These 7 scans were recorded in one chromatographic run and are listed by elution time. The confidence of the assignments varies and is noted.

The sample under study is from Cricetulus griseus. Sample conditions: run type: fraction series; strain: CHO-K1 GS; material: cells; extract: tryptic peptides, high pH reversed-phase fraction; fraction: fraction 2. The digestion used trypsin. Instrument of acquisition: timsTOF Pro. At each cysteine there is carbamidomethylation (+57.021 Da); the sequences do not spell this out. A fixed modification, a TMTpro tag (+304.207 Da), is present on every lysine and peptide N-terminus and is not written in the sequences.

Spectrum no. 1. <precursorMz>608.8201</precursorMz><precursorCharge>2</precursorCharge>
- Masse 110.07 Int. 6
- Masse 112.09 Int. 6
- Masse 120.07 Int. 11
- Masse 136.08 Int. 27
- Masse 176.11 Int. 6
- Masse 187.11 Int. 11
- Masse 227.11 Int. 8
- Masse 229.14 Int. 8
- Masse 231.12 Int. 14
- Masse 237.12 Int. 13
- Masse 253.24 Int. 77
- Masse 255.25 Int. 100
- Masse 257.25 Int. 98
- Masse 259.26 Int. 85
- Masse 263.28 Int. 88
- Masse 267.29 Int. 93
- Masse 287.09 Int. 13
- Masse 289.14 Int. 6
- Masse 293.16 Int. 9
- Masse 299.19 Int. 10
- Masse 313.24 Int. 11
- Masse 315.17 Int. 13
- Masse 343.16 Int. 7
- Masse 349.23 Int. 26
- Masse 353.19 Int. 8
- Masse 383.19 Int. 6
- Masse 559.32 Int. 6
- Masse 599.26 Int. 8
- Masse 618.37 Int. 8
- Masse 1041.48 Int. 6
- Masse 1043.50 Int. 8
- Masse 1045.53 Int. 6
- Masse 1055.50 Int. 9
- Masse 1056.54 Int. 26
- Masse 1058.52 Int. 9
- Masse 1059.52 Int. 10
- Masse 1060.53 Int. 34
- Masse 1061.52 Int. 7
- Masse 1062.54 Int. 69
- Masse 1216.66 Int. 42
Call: AIECYTR (weak)
Assignments:
- 136.08: imm(Y)
- 618.37: b3
- 599.26: y4
- 112.09: imm(R-NH3)

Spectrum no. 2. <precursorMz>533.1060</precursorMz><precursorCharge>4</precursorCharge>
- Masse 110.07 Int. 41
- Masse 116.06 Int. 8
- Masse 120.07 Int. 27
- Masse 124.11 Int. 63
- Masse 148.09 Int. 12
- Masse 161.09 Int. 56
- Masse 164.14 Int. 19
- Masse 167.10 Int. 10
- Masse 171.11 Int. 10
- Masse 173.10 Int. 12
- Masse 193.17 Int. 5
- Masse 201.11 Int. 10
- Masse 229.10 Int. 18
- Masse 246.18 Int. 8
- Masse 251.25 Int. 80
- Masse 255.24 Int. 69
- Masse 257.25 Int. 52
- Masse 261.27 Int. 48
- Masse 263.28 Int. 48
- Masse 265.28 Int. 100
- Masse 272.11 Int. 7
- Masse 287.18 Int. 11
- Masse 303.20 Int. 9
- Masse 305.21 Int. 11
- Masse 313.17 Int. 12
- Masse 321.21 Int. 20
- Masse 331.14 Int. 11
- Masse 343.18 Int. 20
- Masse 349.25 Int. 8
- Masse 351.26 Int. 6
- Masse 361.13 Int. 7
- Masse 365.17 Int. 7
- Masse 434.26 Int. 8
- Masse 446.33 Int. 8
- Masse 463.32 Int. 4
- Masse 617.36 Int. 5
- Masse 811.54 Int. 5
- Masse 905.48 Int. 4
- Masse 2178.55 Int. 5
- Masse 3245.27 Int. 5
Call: EKILKPGK (strong)
PTMs: only the fixed ones | Mass error: -6.6 ppm | Bond coverage: 3 of 7
Assignments:
- 305.21: whole tag
- 303.20: y3(2+)
- 434.26: b1
- 811.54: b6(2+)

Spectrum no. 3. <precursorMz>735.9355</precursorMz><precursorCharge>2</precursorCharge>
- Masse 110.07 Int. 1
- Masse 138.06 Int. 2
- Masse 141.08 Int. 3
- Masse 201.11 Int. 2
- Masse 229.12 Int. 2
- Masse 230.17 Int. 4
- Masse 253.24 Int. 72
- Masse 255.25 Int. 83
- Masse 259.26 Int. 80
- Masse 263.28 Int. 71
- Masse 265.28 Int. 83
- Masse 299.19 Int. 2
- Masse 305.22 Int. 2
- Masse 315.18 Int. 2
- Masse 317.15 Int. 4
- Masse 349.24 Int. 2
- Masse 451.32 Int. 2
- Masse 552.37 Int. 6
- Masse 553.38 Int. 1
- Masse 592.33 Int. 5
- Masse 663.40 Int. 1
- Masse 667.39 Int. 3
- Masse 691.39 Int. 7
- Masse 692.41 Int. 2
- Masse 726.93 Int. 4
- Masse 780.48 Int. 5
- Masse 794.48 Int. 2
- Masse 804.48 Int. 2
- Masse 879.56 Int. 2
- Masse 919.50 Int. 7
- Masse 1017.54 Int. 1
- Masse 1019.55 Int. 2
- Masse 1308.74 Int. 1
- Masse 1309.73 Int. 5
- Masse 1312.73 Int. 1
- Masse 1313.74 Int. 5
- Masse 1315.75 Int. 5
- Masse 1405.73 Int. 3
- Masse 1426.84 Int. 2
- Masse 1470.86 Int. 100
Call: TGEVLDTK (strong)
PTMs: only the fixed ones | Mass error: -1.5 ppm | Bond coverage: 5 of 7
Assignments:
- 1470.86: p
- 919.50: b6
- 691.39: b4
- 552.37: y2
- 780.48: y4
- 592.33: b3
- 726.93: p-H2O(2+)
- 667.39: y3
- 305.22: whole tag
- 451.32: y1
- 804.48: b5
- 879.56: y5
- 663.40: a4

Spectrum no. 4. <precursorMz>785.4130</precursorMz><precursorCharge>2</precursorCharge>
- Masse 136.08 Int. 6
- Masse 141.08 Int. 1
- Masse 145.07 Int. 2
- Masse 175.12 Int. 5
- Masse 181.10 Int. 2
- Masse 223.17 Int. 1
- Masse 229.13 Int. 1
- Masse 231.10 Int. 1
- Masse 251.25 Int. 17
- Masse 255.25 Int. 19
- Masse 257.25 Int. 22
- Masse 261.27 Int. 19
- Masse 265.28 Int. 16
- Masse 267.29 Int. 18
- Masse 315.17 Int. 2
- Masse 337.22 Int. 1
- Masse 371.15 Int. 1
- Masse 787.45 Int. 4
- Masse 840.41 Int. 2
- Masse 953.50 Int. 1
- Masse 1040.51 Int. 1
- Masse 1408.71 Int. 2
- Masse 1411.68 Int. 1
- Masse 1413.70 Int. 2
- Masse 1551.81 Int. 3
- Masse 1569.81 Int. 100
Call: DYQEISGQLGR (strong)
PTMs: only the fixed ones | Mass error: -0.3 ppm | Bond coverage: 4 of 10
Assignments:
- 1569.81: p
- 136.08: imm(Y)
- 175.12: y1
- 840.41: b4
- 953.50: b5
- 1040.51: b6

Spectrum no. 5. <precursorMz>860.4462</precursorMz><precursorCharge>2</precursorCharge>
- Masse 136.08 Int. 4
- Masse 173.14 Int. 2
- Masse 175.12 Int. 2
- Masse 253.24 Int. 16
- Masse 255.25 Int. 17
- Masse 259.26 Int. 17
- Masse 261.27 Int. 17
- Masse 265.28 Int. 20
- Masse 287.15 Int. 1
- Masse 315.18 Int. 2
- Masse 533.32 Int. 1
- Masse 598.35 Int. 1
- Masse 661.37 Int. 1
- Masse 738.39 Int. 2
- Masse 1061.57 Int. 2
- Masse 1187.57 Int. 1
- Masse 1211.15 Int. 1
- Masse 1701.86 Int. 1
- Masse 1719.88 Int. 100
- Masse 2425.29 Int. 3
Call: IDQASLEYSYAR (strong)
PTMs: only the fixed ones | Mass error: -1.3 ppm | Bond coverage: 4 of 11
Assignments:
- 136.08: imm(Y)
- 175.12: y1
- 1061.57: b7
- 533.32: b2
- 1187.57: y10
- 661.37: b3

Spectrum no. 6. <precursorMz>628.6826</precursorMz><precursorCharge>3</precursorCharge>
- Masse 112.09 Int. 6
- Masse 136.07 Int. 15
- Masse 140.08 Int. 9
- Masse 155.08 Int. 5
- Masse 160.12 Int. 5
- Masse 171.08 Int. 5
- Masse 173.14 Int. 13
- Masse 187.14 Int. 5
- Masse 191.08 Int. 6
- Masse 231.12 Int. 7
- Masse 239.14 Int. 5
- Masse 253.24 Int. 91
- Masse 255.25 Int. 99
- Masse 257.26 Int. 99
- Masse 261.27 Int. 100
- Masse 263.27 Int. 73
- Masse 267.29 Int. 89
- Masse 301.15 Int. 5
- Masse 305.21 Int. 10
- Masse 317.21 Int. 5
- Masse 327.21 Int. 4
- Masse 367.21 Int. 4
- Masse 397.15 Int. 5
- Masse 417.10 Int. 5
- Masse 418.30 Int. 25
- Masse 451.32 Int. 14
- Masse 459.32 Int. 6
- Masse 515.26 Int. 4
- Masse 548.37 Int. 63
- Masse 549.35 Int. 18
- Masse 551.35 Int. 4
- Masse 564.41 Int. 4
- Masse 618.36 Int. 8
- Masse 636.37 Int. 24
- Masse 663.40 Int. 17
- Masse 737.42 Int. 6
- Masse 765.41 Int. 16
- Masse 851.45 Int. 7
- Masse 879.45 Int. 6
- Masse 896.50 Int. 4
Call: LMSENQTIDPK (very strong)
PTMs: only the fixed ones | Mass error: -3.2 ppm | Bond coverage: 7 of 10
Assignments:
- 548.37: y2
- 418.30: b1
- 636.37: b3
- 663.40: y3
- 765.41: b4
- 451.32: y1
- 618.36: b3-H2O
- 851.45: a5
- 879.45: b5
- 737.42: a4

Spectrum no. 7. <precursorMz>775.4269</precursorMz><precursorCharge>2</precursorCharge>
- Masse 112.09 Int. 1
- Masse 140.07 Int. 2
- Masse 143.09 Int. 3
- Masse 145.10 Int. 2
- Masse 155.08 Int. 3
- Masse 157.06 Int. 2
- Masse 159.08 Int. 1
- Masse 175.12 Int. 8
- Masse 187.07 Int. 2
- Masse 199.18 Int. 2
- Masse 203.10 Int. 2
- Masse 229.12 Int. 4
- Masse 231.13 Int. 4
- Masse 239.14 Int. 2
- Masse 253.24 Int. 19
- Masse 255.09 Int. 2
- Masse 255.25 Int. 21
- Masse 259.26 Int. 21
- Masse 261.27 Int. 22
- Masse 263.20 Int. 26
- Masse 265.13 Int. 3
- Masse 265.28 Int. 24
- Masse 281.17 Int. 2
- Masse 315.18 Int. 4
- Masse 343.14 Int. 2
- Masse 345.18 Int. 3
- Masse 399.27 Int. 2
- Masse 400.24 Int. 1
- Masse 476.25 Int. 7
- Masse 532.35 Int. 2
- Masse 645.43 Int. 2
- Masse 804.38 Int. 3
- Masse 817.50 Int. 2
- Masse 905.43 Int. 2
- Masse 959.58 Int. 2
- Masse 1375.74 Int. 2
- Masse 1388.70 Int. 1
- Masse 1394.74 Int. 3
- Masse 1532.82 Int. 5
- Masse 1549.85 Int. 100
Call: NLLTAAADATER (strong)
PTMs: only the fixed ones | Mass error: -2.6 ppm | Bond coverage: 7 of 11
Assignments:
- 1549.85: p
- 175.12: y1
- 476.25: y4
- 804.38: y8
- 905.43: y9
- 645.43: b3
- 959.58: b7
- 1375.74: b11
- 817.50: b5
- 532.35: b2
- 112.09: imm(R-NH3)